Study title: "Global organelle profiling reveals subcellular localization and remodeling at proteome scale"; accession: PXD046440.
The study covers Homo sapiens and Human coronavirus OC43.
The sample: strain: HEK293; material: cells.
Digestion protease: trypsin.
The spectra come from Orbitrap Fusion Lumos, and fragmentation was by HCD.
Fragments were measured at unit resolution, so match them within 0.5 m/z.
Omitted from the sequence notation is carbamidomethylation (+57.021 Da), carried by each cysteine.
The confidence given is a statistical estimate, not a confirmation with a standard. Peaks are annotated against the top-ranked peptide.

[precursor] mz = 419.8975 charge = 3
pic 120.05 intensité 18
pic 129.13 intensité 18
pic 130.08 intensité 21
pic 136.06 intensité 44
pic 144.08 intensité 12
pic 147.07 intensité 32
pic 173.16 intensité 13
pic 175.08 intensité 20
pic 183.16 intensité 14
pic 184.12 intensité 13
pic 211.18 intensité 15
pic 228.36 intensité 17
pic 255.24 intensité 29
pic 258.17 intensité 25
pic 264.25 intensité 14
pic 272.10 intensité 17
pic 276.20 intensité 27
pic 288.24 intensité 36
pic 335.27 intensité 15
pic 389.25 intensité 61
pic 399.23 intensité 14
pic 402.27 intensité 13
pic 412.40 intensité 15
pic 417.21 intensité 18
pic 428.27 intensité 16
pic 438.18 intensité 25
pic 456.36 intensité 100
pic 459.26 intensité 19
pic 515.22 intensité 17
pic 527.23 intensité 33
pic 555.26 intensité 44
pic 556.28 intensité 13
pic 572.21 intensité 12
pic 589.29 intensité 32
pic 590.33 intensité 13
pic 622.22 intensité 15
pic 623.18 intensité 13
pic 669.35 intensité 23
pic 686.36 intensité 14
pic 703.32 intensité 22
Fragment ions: y1 at 147.07 | y2 at 276.20 | y3 at 389.25 | y5 at 589.29 | y6 at 703.32 | b2 at 272.10 | b5 at 555.26 | b6 at 669.35 | b6^2 at 335.27 | y1-NH3 at 130.08 | y2-H2O at 258.17 | y6-NH3 at 686.36 | b4-H2O at 438.18 | y5 M+1 at 590.33
Likeliest peptide: DRPSVNSILEK, probability 99%
Modified residues: none; Formula: C53H92N16O19; Calculated monoisotopic mass: 1256.6725 Da; Error: -1.4 ppm; Explained intensity: 40%; Bonds covered: 6 of 10; Source protein: Serine/threonine-protein kinase Nek1 (NEK1, Q96PY6); Location: 245-255; Measured neutral mass: 1256.671 Da; Residues the ladder does not order: D1-R2, P3-V5, S7-I8